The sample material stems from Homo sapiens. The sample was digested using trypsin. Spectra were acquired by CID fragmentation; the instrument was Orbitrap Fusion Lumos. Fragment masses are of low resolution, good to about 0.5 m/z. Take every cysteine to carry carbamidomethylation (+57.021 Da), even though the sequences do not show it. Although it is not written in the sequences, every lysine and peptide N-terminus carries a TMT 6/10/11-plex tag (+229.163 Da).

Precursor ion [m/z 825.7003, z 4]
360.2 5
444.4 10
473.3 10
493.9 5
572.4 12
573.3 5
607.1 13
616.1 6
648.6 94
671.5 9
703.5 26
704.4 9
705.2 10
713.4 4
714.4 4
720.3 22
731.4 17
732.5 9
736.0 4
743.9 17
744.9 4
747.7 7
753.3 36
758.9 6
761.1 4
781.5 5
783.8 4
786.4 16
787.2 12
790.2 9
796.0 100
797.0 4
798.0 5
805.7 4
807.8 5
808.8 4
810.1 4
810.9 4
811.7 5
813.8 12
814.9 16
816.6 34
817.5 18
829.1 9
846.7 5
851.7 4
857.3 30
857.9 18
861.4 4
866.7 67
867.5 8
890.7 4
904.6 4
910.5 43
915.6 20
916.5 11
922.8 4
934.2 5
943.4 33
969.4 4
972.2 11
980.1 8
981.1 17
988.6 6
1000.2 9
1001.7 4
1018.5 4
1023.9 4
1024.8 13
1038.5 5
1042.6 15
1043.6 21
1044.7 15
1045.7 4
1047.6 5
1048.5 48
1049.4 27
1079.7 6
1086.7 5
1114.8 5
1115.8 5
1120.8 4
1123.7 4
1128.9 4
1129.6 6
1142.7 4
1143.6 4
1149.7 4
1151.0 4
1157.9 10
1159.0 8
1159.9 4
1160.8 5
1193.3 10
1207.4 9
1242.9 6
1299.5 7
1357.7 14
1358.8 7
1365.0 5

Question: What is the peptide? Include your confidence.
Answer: CLLDRVPEEEKDTNVQVLMVLGAGR
Assignment confidence: very high, 99%
Also possible: nothing close

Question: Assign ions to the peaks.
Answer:
- 796.0: b16 3+
- 648.6: b12 3+
- 866.7: b18 3+
- 910.5: b19 3+
- 753.3: b15 3+
- 816.6: y8
- 943.4: b20 3+
- 857.3: y21 3+
- 703.5: y7
- 720.3: b14 3+
- 1043.6: y10
- 915.6: y9
- 817.5: y8 isotope
- 731.4: b4
- 981.1: b21 3+
- 1042.6: b24 3+
- 1357.7: y13
- 607.1: b8 2+
- 572.4: y6
- 972.2: b12 2+
- 916.5: y9 isotope
- 473.3: y5
- 1157.9: y19 2+
- 1193.3: b16 2+
- 444.4: b5 2+
- 671.5: b9 2+
- 1207.4: y20 2+
- 704.4: y7 isotope
- 732.5: b4 isotope
- 1000.2: b22 3+
- 829.1: b17 3+
- 980.1: y16 2+
- 1358.8: y13 isotope
- 1079.7: b14 2+
- 1242.9: b17 2+
- 360.2: y4
- 493.9: b6 2+
- 573.3: y6 isotope
- 1142.7: y11
- 713.4: b4-H2O

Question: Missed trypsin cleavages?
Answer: 2 in total, after R5 and K11.

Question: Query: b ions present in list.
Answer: b4, b5, b6, b8, b9, b12, b14, b15, b16, b17, b18, b19, b20, b21, b22 and b24.

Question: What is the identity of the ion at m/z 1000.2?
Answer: At m/z 1000.2 the ion is b22 3+, which denotes the first 22 residues (CLLDRVPEEEKDTNVQVLMVLG), charge 3+.